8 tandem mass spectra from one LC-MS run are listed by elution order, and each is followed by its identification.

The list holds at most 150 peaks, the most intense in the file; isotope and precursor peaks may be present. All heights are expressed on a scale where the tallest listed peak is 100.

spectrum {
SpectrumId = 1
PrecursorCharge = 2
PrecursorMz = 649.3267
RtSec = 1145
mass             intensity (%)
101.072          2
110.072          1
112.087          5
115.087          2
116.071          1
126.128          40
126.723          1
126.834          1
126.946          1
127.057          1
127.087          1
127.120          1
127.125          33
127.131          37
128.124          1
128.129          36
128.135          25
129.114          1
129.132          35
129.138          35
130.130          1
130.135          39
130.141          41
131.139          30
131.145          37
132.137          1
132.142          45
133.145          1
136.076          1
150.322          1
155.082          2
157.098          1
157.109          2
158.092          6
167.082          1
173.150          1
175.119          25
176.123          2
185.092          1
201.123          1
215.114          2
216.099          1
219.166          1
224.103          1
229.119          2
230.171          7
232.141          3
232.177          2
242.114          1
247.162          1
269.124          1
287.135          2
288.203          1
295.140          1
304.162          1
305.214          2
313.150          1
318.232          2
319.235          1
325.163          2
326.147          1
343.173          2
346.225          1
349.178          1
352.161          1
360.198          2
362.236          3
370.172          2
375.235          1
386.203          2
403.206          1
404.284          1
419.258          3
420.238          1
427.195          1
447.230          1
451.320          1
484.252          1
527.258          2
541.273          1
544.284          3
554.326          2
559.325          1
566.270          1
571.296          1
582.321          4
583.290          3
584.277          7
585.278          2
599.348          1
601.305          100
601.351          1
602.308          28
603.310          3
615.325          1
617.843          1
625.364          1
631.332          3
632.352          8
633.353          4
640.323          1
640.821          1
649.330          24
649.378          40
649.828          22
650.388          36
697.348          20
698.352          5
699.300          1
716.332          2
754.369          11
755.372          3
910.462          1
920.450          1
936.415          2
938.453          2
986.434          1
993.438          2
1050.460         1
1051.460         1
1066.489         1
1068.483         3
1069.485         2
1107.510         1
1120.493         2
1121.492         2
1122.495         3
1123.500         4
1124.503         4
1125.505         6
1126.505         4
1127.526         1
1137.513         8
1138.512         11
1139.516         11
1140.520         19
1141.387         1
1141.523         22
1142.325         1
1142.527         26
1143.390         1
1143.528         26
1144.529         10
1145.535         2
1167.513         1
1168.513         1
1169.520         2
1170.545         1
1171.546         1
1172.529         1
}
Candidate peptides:
* [TMTpro]-GGYDGPSQGR, probability 99%
Matched peaks: 601.305 [y6+] | 132.142 [reporter] | 130.141 [reporter] | 126.128 [reporter] | 130.135 [reporter] | 131.145 [reporter] | 127.131 [reporter] | 128.129 [reporter] | 129.132 [reporter] | 129.138 [reporter] | 127.125 [reporter] | 131.139 [reporter] | 602.308 [y6+ isotope] | 175.119 [y1+] | 128.135 [reporter] | 649.330 [precursor++] | 649.828 [precursor++ isotope] | 697.348 [b4+] | 754.369 [b5+] | 584.277 [y6-NH3+] | 158.092 [y1-NH3+] | 698.352 [b4+ isotope] | 112.087 [imm(R-NH3)] | 582.321 [b3+] | 583.290 [y6-H2O+] | 755.372 [b5+ isotope] | 544.284 [y5+] | 419.258 [b2+] | 603.310 [y6+ 2nd isotope] | 232.141 [y2+] | 362.236 [b1+] | 305.214 [whole tag] | 370.172 [GPSQ internal] | 585.278 [y6-NH3+ isotope] | 938.453 [b7+] | 554.326 [a3+] | 716.332 [y7+] | 157.109 [y1-H2O+] | 343.173 [y3-NH3+] | 936.415 [y9+] | 155.082 [GP internal] | 176.123 [y1+ isotope] | 101.072 [imm(Q)] | 527.258 [y5-NH3+] | 215.114 [y2-NH3+] | 360.198 [y3+] | 699.300 [y7-NH3+] | 313.150 [PSQ internal] | 127.087 [GP-CO internal] | 224.103 [GPS-H2O internal] | 136.076 [imm(Y)] | 133.145 [reporter] | 640.821 [precursor-H2O++ isotope] | 920.450 [b7-H2O+] | 295.140 [PSQ-H2O internal] | 242.114 [GPS internal] | 640.323 [precursor-H2O++] | 910.462 [a7+] | 447.230 [y4+] | 129.114 [imm(R)] | 130.130 [reporter] | 157.098 [PS-CO internal] | 127.120 [reporter] | 132.137 [reporter] | 167.082 [PS-H2O internal] | 128.124 [reporter] | 216.099 [SQ internal] | 185.092 [PS internal]

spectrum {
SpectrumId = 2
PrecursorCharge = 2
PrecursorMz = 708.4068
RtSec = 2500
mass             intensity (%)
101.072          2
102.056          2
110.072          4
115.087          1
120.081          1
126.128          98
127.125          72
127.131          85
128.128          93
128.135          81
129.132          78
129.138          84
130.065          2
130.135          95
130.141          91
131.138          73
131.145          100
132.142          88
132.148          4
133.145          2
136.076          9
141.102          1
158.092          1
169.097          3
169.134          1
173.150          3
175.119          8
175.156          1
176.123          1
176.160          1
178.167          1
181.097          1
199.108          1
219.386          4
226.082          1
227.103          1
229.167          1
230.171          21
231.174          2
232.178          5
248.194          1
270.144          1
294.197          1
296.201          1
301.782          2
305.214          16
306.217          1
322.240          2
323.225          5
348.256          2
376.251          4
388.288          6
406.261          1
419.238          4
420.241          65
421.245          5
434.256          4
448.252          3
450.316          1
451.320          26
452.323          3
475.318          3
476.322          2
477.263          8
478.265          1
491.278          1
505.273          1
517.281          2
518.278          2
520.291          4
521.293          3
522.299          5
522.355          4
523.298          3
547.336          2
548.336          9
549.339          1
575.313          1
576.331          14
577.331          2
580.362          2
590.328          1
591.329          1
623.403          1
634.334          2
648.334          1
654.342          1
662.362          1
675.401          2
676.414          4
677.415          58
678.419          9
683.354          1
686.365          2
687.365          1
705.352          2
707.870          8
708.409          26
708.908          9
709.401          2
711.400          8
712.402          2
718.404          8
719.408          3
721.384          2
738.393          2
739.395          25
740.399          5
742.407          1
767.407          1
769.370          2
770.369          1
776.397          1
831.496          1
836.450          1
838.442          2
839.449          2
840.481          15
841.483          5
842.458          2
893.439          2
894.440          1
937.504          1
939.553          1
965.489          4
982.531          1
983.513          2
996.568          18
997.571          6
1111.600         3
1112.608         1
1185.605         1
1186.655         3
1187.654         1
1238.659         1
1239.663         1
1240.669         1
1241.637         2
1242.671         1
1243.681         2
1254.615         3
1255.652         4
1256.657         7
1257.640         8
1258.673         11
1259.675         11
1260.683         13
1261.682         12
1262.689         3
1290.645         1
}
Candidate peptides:
* [TMTpro]-DGVYPEK[TMTpro], probability 99%
Matched peaks: 131.145 [reporter] | 126.128 [reporter] | 130.135 [reporter] | 128.128 [reporter] | 130.141 [reporter] | 132.142 [reporter] | 127.131 [reporter] | 129.138 [reporter] | 128.135 [reporter] | 129.132 [reporter] | 131.138 [reporter] | 127.125 [reporter] | 420.241 [b1+] | 677.415 [y3+] | 708.409 [precursor++] | 451.320 [y1+] | 739.395 [b4+] | 996.568 [y6+] | 305.214 [whole tag] | 840.481 [y4+] | 576.331 [b3+] | 708.908 [precursor++ isotope] | 678.419 [y3+ isotope] | 136.076 [imm(Y)] | 548.336 [a3+] | 711.400 [a4+] | 477.263 [b2+] | 997.571 [y6+ isotope] | 740.399 [b4+ isotope] | 421.245 [b1+ isotope] | 841.483 [y4+ isotope] | 965.489 [b6+] | 132.148 [reporter] | 452.323 [y1+ isotope] | 712.402 [a4+ isotope] | 133.145 [reporter] | 580.362 [y2+] | 577.331 [b3+ isotope] | 102.056 [imm(E)] | 721.384 [b4-H2O+] | 549.339 [a3+ isotope] | 227.103 [PE internal] | 478.265 [b2+ isotope] | 199.108 [PE-CO internal] | 306.217 [whole tag isotope] | 836.450 [b5+] | 939.553 [y5+]

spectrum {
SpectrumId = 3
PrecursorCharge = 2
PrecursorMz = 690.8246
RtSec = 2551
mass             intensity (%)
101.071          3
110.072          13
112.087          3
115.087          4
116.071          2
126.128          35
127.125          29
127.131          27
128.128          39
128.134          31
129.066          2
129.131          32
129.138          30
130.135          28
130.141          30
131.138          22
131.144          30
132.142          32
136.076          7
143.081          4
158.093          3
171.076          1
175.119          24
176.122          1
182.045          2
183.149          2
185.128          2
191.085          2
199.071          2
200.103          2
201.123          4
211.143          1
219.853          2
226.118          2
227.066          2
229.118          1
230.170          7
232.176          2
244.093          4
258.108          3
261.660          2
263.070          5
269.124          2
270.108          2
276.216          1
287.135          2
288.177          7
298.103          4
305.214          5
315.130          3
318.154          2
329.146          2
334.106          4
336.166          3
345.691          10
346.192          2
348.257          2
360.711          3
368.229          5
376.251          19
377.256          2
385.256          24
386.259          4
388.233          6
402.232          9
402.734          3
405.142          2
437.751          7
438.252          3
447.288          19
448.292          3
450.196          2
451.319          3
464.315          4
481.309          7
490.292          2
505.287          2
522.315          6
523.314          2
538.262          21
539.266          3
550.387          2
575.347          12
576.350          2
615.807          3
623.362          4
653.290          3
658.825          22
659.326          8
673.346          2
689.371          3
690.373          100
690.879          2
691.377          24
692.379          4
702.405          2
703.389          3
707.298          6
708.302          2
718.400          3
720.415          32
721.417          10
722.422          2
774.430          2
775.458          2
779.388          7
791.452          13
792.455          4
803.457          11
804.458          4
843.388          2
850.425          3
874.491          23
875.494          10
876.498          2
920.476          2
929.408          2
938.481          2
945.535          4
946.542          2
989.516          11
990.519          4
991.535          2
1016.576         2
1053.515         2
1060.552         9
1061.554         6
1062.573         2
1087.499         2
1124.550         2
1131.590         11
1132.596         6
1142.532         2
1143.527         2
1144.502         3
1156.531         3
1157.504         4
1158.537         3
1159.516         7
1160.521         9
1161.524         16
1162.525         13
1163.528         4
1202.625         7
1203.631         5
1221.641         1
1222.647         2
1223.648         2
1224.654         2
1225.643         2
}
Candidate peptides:
* [TMTpro]-M[Oxidation]FEDAYER, probability 90%
Matched peaks: 128.128 [reporter] | 126.128 [reporter] | 129.131 [reporter] | 132.142 [reporter] | 128.134 [reporter] | 131.144 [reporter] | 130.141 [reporter] | 129.138 [reporter] | 127.125 [reporter] | 130.135 [reporter] | 127.131 [reporter] | 175.119 [y1+] | 131.138 [reporter] | 658.825 [precursor-CH4SO++] | 538.262 [y4+] | 659.326 [precursor-CH4SO++ isotope] | 136.076 [imm(Y)] | 779.388 [b4-CH4SO+] | 305.214 [whole tag] | 653.290 [y5+] | 850.425 [b5-CH4SO+] | 112.087 [imm(R-NH3)] | 158.093 [y1-NH3+] | 539.266 [y4+ isotope] | 843.388 [b4+] | 287.135 [y2-NH3+] | 929.408 [y7+] | 1143.527 [b7-CH4SO+ isotope] | 1142.532 [b7-CH4SO+] | 450.196 [y3-NH3+] | 176.122 [y1+ isotope]
Apparently also in the isolation window: [TMTpro]-AAQDIAAADM[Oxidation]APTHPIR/3 at m/z 690.36, with 385.256 [y3+] | 447.288 [b2+] | 522.315 [y4+] | 575.347 [b3+] | 623.362 [y5+] | 690.373 [b4+] | 720.415 [y6+] | 791.452 [y7+] | 803.457 [b5+] | 874.491 [b6+] | 945.535 [b7+] | 1016.576 [b8+] | 1053.515 [y9+] | 1124.550 [y10+] | 1131.590 [b9+]

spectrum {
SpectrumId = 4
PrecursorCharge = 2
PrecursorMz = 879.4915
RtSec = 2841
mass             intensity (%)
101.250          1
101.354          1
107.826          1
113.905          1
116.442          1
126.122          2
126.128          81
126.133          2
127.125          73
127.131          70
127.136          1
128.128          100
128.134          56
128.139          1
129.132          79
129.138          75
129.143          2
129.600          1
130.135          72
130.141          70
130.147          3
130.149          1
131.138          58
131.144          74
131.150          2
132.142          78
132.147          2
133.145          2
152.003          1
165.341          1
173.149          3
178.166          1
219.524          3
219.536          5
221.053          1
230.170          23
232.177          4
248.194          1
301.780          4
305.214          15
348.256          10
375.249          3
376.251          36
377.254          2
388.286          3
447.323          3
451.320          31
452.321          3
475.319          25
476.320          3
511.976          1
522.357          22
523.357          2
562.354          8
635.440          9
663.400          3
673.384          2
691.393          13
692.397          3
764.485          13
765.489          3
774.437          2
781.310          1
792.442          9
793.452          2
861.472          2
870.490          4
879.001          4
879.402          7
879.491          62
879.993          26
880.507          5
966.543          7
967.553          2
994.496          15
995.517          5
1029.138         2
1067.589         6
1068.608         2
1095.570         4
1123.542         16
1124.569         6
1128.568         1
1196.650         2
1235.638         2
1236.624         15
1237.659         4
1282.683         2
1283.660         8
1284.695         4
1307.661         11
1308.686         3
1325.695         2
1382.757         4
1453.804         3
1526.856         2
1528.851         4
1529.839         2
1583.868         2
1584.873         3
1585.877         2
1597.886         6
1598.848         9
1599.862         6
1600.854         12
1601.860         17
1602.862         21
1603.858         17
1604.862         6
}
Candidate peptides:
* [TMTpro]-AVSETSDELAK[TMTpro], probability 99%
Matched peaks: 128.128 [reporter] | 126.128 [reporter] | 129.132 [reporter] | 132.142 [reporter] | 129.138 [reporter] | 131.144 [reporter] | 127.125 [reporter] | 130.135 [reporter] | 127.131 [reporter] | 130.141 [reporter] | 879.491 [precursor++] | 131.138 [reporter] | 128.134 [reporter] | 376.251 [b1+] | 451.320 [y1+] | 879.993 [precursor++ isotope] | 475.319 [b2+] | 522.357 [y2+] | 1123.542 [b8+] | 994.496 [b7+] | 1236.624 [b9+] | 305.214 [whole tag] | 691.393 [b4+] | 764.485 [y4+] | 1307.661 [b10+] | 348.256 [a1+] | 792.442 [b5+] | 635.440 [y3+] | 562.354 [b3+] | 1283.660 [y9+] | 966.543 [y6+] | 1067.589 [y7+] | 870.490 [precursor-H2O++] | 447.323 [a2+] | 692.397 [b4+ isotope] | 663.400 [a4+] | 476.320 [b2+ isotope] | 130.147 [reporter] | 452.321 [y1+ isotope] | 765.489 [y4+ isotope] | 133.145 [reporter] | 377.254 [b1+ isotope] | 673.384 [b4-H2O+] | 774.437 [b5-H2O+] | 132.147 [reporter] | 126.122 [reporter] | 126.133 [reporter] | 967.553 [y6+ isotope] | 131.150 [reporter] | 523.357 [y2+ isotope] | 129.143 [reporter] | 127.136 [reporter] | 128.139 [reporter]

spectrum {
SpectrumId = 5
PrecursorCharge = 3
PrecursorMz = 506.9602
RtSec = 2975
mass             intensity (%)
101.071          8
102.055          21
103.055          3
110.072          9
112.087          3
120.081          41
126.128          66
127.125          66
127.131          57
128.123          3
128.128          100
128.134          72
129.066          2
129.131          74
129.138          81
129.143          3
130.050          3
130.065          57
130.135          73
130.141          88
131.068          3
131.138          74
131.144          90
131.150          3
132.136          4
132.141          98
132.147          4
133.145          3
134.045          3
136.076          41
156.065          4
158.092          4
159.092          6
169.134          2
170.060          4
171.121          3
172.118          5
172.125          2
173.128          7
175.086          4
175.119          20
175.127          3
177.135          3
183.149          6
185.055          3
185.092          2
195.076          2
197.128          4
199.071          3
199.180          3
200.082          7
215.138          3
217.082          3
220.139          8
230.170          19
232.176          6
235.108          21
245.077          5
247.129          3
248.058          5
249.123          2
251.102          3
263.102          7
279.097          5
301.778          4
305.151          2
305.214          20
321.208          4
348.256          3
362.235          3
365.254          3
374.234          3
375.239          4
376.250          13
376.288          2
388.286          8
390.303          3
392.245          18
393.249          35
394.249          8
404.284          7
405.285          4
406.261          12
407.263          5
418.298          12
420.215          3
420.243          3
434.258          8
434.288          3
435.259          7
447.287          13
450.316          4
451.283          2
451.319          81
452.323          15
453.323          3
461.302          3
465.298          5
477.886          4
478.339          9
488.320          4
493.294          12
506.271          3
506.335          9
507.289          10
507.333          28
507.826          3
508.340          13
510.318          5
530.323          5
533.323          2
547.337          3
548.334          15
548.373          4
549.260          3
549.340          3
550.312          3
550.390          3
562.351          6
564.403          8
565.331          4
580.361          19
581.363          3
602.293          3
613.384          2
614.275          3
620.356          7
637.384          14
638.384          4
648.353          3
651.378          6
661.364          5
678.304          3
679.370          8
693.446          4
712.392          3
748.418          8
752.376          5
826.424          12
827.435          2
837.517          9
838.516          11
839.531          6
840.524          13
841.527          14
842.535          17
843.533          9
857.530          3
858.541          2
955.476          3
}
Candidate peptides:
* [TMTpro]-AATYDEIK[TMTpro], probability 98%
Matched peaks: 128.128 [reporter] | 132.141 [reporter] | 131.144 [reporter] | 130.141 [reporter] | 129.138 [reporter] | 451.319 [y1+] | 131.138 [reporter] | 129.131 [reporter] | 130.135 [reporter] | 128.134 [reporter] | 127.125 [reporter] | 126.128 [reporter] | 127.131 [reporter] | 136.076 [imm(Y)] | 102.055 [imm(E)] | 305.214 [whole tag] | 548.334 [b3+] | 452.323 [y1+ isotope] | 447.287 [b2+] | 376.250 [b1+] | 826.424 [b5+] | 564.403 [y2+] | 530.323 [b3-H2O+] | 693.446 [y3+] | 132.147 [reporter] | 132.136 [reporter] | 133.145 [reporter] | 348.256 [a1+] | 131.150 [reporter] | 129.143 [reporter] | 955.476 [b6+] | 434.288 [y1-NH3+] | 453.323 [y1+ 2nd isotope] | 549.340 [b3+ isotope] | 128.123 [reporter] | 827.435 [b5+ isotope]

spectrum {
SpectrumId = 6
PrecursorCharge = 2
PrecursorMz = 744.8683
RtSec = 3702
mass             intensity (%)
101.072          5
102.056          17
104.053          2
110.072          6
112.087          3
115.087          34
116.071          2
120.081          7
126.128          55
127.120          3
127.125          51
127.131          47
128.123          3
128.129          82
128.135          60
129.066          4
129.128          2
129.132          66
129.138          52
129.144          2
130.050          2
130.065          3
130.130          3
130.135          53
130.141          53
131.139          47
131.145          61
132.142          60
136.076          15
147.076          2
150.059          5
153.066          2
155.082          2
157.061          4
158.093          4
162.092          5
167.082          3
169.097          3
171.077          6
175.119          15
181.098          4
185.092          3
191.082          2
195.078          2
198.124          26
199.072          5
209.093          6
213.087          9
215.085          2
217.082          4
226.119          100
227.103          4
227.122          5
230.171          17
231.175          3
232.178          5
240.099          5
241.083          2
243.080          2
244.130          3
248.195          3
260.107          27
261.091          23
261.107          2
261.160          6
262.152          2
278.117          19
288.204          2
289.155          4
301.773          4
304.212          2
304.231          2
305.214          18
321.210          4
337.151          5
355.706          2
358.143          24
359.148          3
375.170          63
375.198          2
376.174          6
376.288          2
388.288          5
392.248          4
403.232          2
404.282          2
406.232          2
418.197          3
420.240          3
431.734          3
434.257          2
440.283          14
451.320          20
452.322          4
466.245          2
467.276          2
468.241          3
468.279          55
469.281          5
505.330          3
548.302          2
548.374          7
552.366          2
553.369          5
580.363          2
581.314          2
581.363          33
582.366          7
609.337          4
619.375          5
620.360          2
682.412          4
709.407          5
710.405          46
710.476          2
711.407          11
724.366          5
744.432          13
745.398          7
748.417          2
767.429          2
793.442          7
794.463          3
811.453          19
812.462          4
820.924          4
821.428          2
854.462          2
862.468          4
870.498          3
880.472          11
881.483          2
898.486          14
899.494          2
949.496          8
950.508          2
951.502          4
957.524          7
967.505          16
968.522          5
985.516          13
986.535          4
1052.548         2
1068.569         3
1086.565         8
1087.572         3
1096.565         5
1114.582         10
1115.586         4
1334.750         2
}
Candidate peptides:
* [TMTpro]-YLETSSEPQM, probability 90%
Matched peaks: 226.119 [PQ internal] | 128.129 [reporter] | 129.132 [reporter] | 375.170 [y3+] | 131.145 [reporter] | 128.135 [reporter] | 132.142 [reporter] | 126.128 [reporter] | 468.279 [b1+] | 130.141 [reporter] | 130.135 [reporter] | 129.138 [reporter] | 127.125 [reporter] | 131.139 [reporter] | 127.131 [reporter] | 710.405 [b3+] | 581.363 [b2+] | 260.107 [y2-H2O+] | 198.124 [PQ-CO internal] | 358.143 [y3-NH3+] | 261.091 [y2-NH3+] | 278.117 [y2+] | 811.453 [b4+] | 305.214 [whole tag] | 102.056 [imm(E)] | 967.505 [b6-H2O+] | 136.076 [imm(Y)] | 898.486 [b5+] | 440.283 [a1+] | 985.516 [b6+] | 880.472 [b5-H2O+] | 711.407 [b3+ isotope] | 582.366 [b2+ isotope] | 793.442 [b4-H2O+] | 957.524 [a6+] | 376.174 [y3+ isotope] | 209.093 [EP-H2O internal] | 101.072 [imm(Q)] | 469.281 [b1+ isotope] | 227.122 [PQ internal isotope] | 199.072 [SE-H2O internal] | 150.059 [y1+] | 553.369 [a2+] | 682.412 [a3+] | 227.103 [EP internal] | 217.082 [SE internal] | 812.462 [b4+ isotope] | 359.148 [y3-NH3+ isotope] | 128.123 [reporter] | 130.130 [reporter] | 127.120 [reporter] | 899.494 [b5+ isotope] | 129.144 [reporter] | 104.053 [imm(M)] | 881.483 [b5-H2O+ isotope] | 129.128 [reporter]

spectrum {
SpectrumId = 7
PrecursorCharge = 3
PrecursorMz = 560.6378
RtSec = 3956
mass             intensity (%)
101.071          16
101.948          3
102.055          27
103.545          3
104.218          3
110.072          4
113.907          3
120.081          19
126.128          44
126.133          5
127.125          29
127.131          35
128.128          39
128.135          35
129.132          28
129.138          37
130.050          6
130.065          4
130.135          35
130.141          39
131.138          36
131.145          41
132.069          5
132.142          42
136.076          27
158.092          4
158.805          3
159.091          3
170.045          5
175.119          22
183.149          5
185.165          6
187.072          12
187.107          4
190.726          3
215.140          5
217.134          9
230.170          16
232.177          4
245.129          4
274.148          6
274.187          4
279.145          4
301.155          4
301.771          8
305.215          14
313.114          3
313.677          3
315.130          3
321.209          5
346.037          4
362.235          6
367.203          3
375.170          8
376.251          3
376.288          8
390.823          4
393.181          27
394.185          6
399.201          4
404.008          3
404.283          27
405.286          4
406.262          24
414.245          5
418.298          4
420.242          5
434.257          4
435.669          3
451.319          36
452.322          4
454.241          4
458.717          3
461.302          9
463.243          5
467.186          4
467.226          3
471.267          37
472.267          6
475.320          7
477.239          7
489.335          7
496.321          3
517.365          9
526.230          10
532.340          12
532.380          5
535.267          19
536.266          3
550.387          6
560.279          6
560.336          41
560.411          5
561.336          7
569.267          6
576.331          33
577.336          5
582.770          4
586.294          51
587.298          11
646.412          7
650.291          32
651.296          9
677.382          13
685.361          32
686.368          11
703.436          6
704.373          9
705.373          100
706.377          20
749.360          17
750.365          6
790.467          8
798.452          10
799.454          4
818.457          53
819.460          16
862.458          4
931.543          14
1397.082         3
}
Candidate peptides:
* [TMTpro]-VGDELLVDGGM[Oxidation]VR, probability 99%
Matched peaks: 705.373 [b4+] | 818.457 [b5+] | 586.294 [y6-CH4SO+] | 126.128 [reporter] | 132.142 [reporter] | 131.145 [reporter] | 130.141 [reporter] | 128.128 [reporter] | 471.267 [y5-CH4SO+] | 129.138 [reporter] | 131.138 [reporter] | 130.135 [reporter] | 127.131 [reporter] | 128.135 [reporter] | 576.331 [b3+] | 650.291 [y6+] | 685.361 [y7-CH4SO+] | 127.125 [reporter] | 129.132 [reporter] | 102.055 [imm(E)] | 404.283 [b1+] | 175.119 [y1+] | 706.377 [b4+ isotope] | 535.267 [y5+] | 749.360 [y7+] | 819.460 [b5+ isotope] | 305.215 [whole tag] | 931.543 [b6+] | 677.382 [a4+] | 587.298 [y6-CH4SO+ isotope] | 686.368 [y7-CH4SO+ isotope] | 798.452 [y8-CH4SO+] | 461.302 [b2+] | 651.296 [y6+ isotope] | 790.467 [a5+] | 376.288 [a1+] | 750.365 [y7+ isotope] | 472.267 [y5-CH4SO+ isotope] | 126.133 [reporter] | 577.336 [b3+ isotope] | 414.245 [y4-CH4SO+] | 158.092 [y1-NH3+] | 799.454 [y8-CH4SO+ isotope] | 274.187 [y2+] | 405.286 [b1+ isotope] | 536.266 [y5+ isotope]

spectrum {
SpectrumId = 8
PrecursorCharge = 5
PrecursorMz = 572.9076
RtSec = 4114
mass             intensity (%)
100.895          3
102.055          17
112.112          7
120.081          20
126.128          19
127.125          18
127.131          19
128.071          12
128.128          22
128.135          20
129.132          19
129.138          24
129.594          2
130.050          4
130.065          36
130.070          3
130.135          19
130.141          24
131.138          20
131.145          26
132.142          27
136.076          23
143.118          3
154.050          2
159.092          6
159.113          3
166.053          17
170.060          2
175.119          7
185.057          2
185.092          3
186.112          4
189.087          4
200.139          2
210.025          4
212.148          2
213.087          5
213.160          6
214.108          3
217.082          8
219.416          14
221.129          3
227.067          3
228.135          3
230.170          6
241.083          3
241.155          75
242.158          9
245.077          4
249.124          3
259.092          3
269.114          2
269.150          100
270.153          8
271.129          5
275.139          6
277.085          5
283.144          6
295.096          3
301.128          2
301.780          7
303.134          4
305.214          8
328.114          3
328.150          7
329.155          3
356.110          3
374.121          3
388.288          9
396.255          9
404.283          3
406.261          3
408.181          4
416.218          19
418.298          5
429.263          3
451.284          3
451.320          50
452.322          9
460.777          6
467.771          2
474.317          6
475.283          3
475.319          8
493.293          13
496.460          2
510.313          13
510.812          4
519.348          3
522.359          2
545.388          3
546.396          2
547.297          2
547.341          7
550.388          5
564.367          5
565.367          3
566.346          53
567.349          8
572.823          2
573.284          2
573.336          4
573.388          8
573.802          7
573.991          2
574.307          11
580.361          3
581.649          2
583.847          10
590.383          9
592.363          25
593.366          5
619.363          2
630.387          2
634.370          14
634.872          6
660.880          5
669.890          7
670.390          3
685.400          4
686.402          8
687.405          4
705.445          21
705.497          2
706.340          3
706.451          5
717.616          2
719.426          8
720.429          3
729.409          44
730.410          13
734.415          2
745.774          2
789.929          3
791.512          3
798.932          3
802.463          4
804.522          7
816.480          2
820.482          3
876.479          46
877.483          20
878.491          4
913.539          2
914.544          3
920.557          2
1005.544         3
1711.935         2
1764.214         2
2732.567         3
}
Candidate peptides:
* [TMTpro]-TSVLVSEEDEEATFVEPSK[TMTpro]R, probability 99%
Matched peaks: 132.142 [reporter] | 131.145 [reporter] | 592.363 [b3+] | 129.138 [reporter] | 130.141 [reporter] | 128.128 [reporter] | 705.445 [b4+] | 131.138 [reporter] | 128.135 [reporter] | 120.081 [imm(F)] | 130.135 [reporter] | 129.132 [reporter] | 127.131 [reporter] | 126.128 [reporter] | 127.125 [reporter] | 102.055 [imm(E)] | 634.370 [y8++] | 493.293 [b2+] | 510.313 [y6++] | 583.847 [y7++] | 396.255 [y4++] | 305.214 [whole tag] | 175.119 [y1+] | 804.522 [b5+] | 669.890 [y9++] | 460.777 [y5++] | 634.872 [y8++ isotope] | 564.367 [a3+] | 706.451 [b4+ isotope] | 660.880 [y9-H2O++] | 593.366 [b3+ isotope] | 510.812 [y6++ isotope] | 798.932 [y11++] | 791.512 [y4+] | 565.367 [a3+ isotope] | 356.110 [EED-H2O internal] | 475.283 [b2-H2O+] | 406.261 [b1+] | 789.929 [y11-H2O++] | 670.390 [y9++ isotope] | 374.121 [EED internal] | 734.415 [y10++] | 920.557 [y5+]

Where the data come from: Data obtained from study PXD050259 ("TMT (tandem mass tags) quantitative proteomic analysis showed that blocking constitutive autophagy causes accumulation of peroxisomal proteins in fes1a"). Taxon: Arabidopsis thaliana. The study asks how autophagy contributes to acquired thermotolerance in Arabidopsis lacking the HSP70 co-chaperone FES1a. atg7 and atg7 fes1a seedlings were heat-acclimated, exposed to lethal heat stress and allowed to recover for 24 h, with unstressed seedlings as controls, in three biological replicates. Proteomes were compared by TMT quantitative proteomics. Sample details: material: seedlings; medium: MS solid medium. Peptides were generated by digestion with trypsin. The fragmentation method was HCD, and the measurements were made on Q Exactive HF.